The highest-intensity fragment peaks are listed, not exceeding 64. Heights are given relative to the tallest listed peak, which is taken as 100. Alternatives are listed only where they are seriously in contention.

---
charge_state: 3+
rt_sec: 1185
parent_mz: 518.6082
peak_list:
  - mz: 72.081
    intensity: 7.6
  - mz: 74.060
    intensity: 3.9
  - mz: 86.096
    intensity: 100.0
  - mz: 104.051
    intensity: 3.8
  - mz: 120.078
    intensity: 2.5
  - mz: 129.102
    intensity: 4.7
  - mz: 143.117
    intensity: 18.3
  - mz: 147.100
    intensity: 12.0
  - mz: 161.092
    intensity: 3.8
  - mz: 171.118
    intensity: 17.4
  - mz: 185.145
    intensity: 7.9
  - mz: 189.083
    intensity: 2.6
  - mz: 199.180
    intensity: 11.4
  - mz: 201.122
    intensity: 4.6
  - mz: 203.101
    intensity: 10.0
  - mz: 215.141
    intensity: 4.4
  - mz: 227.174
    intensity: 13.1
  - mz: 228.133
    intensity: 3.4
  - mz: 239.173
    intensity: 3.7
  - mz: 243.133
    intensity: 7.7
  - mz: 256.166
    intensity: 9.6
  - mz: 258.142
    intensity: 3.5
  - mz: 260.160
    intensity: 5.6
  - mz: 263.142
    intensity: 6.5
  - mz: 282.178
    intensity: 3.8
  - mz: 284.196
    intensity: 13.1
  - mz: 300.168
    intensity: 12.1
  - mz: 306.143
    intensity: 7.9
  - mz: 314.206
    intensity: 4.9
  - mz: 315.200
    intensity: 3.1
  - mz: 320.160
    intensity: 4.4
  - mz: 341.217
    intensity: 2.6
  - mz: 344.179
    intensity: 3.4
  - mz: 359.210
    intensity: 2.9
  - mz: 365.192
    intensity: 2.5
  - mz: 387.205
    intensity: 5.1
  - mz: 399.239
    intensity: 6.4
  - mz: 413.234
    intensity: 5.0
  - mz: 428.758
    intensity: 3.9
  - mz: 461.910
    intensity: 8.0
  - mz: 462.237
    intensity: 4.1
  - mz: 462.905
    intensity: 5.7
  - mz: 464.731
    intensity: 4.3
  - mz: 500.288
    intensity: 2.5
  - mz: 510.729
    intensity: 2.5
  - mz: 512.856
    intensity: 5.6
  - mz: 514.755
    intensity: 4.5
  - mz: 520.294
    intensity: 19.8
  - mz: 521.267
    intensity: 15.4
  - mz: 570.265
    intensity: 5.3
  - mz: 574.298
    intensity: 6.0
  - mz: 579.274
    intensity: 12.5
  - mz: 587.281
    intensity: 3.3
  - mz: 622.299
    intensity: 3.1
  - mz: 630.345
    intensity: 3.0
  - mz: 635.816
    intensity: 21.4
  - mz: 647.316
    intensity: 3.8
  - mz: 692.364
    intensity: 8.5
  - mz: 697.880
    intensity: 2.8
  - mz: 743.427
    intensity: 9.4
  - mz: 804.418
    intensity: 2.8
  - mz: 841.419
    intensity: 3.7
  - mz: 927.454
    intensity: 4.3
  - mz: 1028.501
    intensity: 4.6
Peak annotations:
- y1++ +K, 74.06
- y9, 927.45
- y10 +T, 1028.50
- y10++, 514.76
- y11++ +E, 579.27
- y12++ +I, 635.82
- y13++ +I, 692.36
- y13+++, 461.91
- b3 +GLI, 284.20
- y1-H2O, 129.10
- y11-H2O++, 570.27
- a2, 143.12
- IET internal, 344.18
- imm(V), 72.08
- imm(L/I), 86.10
Peptide: GLIIETSGADDHVVK
Confidence: fairly confident, 90%
Elemental formula: C67H112N18O24; Theoretical neutral mass: 1552.8097 Da; Error: -4.4 ppm; Backbone bonds with an ion: 6 of 14; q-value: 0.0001; From protein: Diaminobutyrate--2-oxoglutarate transaminase (ectB, G4T4A3); Position in protein: 374-388; Neutral mass: 1552.803 Da

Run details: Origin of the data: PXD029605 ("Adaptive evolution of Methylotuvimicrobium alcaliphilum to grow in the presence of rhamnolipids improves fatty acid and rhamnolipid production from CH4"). Sample origin: Methylotuvimicrobium alcaliphilum 20Z. The study asks how a Methylotuvimicrobium alcaliphilum strain adapted by laboratory evolution to tolerate rhamnolipids differs from its parent when grown on methane without rhamnolipids. The wild-type and adapted (DASS) strains were grown in triplicate in Pi medium under methane–air, and cells were harvested at 24 and 48 h for whole-proteome analysis. Proteomic results were combined with metabolite and fatty acid measurements. Batch cultures in 10 ml Pi medium (3% NaCl) under methane:air at 30°C; cells harvested at 24 and 48 h, stored at −80°C; whole-proteome digestion and LC-MS/MS per published protocol; label-free NSAF quantification. Conditions of this sample: material: cells; medium: Pi medium with methane. The proteins had been digested by trypsin. Data acquired on 6550 iFunnel Q-TOF LC/MS.